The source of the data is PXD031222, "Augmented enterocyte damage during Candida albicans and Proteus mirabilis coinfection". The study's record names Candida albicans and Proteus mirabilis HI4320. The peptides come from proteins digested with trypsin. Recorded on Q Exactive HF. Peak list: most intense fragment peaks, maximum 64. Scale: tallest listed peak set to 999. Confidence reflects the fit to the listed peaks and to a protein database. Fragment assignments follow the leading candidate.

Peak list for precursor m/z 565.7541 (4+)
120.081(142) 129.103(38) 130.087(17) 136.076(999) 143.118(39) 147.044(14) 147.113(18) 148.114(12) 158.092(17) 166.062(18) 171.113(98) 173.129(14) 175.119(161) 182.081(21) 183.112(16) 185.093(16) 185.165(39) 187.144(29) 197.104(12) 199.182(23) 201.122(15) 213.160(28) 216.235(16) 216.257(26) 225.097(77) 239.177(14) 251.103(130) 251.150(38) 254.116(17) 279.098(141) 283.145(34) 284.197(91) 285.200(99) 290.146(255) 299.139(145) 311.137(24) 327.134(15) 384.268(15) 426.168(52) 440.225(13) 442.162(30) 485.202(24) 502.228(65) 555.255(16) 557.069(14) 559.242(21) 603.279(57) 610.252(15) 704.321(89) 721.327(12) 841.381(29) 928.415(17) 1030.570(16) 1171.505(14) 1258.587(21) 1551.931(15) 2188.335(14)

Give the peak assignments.
Imm-F	120.081
Imm-Y	136.076
y1-NH3	158.092
y1	175.119
int. HS-CO	197.104
int. HS	225.097
int. YD-CO	251.103
int. IH	251.150
int. YD	279.098
int. YF-CO	283.145
y2	290.146
a2	299.139
int. YF	311.137
b2	327.134
int. DYF	426.168
b3	442.162
y4-NH3	485.202
y4	502.228
y5	603.279
y6	704.321
y7	841.381
y8	928.415

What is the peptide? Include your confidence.
YYDYFIHSGSVSHTTPDDR
ID confidence: 0.99

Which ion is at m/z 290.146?
The annotation at m/z 290.146 is y2, which stands for the last 2 residues (DR), charge 1+.